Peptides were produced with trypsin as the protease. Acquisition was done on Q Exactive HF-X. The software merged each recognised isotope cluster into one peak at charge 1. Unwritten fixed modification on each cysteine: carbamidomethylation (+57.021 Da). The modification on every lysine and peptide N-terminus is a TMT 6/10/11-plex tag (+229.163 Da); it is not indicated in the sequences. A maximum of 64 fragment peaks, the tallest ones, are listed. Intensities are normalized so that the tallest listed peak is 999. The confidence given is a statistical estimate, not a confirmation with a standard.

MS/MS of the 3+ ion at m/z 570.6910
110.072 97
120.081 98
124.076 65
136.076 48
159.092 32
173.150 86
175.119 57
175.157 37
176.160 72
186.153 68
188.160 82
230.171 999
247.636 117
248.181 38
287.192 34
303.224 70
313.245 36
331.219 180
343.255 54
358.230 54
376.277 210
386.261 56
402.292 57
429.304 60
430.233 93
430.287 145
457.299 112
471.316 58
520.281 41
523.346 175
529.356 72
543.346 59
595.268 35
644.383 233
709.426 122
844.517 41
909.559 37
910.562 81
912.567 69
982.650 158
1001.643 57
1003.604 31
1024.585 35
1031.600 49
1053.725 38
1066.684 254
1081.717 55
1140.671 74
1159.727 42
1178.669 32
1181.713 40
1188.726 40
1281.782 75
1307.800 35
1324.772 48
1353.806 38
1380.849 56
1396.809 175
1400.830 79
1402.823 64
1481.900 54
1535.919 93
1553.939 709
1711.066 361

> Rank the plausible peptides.
TVVDKWFK - 0.99

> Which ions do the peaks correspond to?
120.081 is Imm-F, 159.092 is Imm-W, 230.171 is intact tag, 303.224 is a1, 331.219 is b1, 376.277 is y1, 402.292 is a2, 430.287 is b2, 523.346 is y2, 529.356 is b3, 644.383 is b4, 709.426 is y3, 1001.643 is b5, 1066.684 is y4, 1181.713 is y5

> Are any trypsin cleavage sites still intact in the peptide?
missed=1; after K5.

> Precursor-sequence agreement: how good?
m/z (calc) = 570.6901; error = +1.6 ppm.

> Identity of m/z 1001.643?
Ion b5 is the peak at m/z 1001.643: the first 5 residues (TVVDK), charge 1+.

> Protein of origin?
Cystathionine beta-synthase (CBS, P35520), residues 318 to 325.